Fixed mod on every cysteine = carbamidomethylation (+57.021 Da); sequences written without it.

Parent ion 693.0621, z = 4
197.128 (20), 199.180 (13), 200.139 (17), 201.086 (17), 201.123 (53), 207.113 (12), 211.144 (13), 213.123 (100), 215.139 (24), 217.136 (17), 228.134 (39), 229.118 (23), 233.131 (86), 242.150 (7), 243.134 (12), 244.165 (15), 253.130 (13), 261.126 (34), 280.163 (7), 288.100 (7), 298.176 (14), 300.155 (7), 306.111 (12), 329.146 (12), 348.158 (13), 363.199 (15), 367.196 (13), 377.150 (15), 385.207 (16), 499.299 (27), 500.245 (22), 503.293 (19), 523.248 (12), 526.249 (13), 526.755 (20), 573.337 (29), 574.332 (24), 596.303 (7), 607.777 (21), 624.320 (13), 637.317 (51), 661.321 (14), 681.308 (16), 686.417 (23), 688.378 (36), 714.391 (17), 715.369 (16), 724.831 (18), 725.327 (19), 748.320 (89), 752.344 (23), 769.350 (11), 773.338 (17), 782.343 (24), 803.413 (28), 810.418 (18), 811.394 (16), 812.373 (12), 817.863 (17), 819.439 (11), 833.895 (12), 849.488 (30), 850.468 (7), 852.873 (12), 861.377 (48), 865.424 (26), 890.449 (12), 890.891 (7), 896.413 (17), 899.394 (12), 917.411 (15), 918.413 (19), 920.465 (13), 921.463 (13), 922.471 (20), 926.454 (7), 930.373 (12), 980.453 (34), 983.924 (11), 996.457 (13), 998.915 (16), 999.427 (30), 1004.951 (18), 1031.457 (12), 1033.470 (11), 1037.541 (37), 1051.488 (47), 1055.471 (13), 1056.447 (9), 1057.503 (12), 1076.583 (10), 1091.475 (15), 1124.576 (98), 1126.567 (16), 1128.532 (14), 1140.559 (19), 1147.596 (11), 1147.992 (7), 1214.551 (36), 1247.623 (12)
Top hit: SSMASSPISSISADSFYADIDHHTSR (confidence 0.90)
PTMs: none
Chemical formula: C116H177N33O44S
Error: -5.6 ppm
Bonds covered: 16 of 25
Protein's organism: Mus musculus
Observed mass: 2768.219 Da
Residues whose order the peaks leave open: S1-M3, S6-I8, S9-I11, T24-R26
Interpreted peaks:
- y5, 637.317
- y15 2+, 861.377
- y9, 1051.488
- y10, 1214.551
- y8, 980.453
- y7, 865.424
- y13 2+, 782.343
- y6, 752.344
- y10 2+, 607.777
- y12 2+ M+1, 725.327
- y12 2+, 724.831
- y18 2+, 1004.951
- y14 2+, 817.863
- y13-H2O 2+, 773.338
- SSPI internal, 385.207
- y11 2+, 681.308
- y3, 363.199
- b10-H2O, 917.411
- b4, 377.150
- SPI internal, 298.176
- y9 2+, 526.249
- b3, 306.111
- y15-NH3 2+, 852.873
- y9-H2O, 1033.470
- y21 3+, 769.350
- ADI internal, 300.155
- b3-H2O, 288.100
- SPI-H2O internal, 280.163

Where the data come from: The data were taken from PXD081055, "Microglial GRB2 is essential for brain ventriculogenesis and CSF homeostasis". In terms of species, the sample is from Mus musculus. The sample: material: whole brain; genotype: microglia-specific Grb2 knockout (Cx3cr1-Cre Grb2 fl/fl); health: hydrocephalus. Protease used: trypsin. Instrument = Q Exactive Plus; fragmentation = HCD.